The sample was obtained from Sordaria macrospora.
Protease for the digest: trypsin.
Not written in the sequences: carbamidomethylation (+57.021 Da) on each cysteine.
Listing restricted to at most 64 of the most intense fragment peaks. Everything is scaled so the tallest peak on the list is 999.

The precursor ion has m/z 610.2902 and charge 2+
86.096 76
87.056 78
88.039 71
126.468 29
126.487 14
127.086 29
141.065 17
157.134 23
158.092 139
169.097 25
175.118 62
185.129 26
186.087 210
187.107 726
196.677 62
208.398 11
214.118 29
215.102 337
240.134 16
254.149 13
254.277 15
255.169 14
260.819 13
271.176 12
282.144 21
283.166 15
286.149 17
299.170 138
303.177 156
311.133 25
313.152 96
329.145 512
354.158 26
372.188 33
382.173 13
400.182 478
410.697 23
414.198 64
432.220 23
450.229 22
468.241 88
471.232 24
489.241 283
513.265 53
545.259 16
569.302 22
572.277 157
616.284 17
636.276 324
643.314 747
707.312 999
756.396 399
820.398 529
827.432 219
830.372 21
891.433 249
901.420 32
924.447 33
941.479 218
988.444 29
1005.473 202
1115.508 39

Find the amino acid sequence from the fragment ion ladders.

The precursor ion at m/z 610.2902 carries charge 2+, so its neutral mass is 1218.566 Da.

y series read C-terminus first; origin at water plus a proton (19.018):
y1 175.118: +156.100 = R
y2 303.177: +128.059 = Q
y3 432.220: +129.043 = E
y4 489.241: +57.021 = G
y5 636.276: +147.035 = M(+15.99)
y6 707.312: +71.036 = A
y7 820.398: +113.086 = L/I
y8 891.433: +71.035 = A
y9 1005.473: +114.040 = N
Remainder from the last y ion to MH+: 214.10 = a gap that fits D + V (order open)

b-ion ladder, read starting at the N-terminus, from a single proton (1.007):
b2 215.102: +214.095 = a gap that fits D + V (order open)
b3 329.145: +114.043 = N
b4 400.182: +71.037 = A
b5 513.265: +113.083 = L/I

Reading, N- to C-terminus: [214.095 Da]NALAM[+15.9949]GEQR (unresolved stretches are given as masses). Any L could be I.

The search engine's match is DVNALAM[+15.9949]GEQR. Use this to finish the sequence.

214.095 = DV (calculated 214.095)
The peptide's calculated mass is 1218.566 Da.

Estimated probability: 99%
Labelled peaks: 707.312 -> y6; 643.314 -> y6-CH4SO; 187.107 -> a2; 820.398 -> y7; 329.145 -> b3; 400.182 -> b4; 756.396 -> y7-CH4SO; 215.102 -> b2; 636.276 -> y5; 489.241 -> y4; 891.433 -> y8; 827.432 -> y8-CH4SO; 941.479 -> y9-CH4SO; 186.087 -> internal-NA; 1005.473 -> y9; 572.277 -> y5-CH4SO; 303.177 -> y2; 158.092 -> y1-NH3; 299.170 -> internal-NAL; 87.056 -> immonium N; 86.096 -> immonium L/I; 88.039 -> a1; 175.118 -> y1; 513.265 -> b5; 372.188 -> a4; 214.118 -> internal-VN; 988.444 -> y9-NH3; 354.158 -> y6++; 185.129 -> internal-AL; 311.133 -> b3-H2O; 471.232 -> y4-H2O; 410.697 -> y7++; 157.134 -> internal-AL-CO; 432.220 -> y3; 286.149 -> y2-NH3; 382.173 -> b4-H2O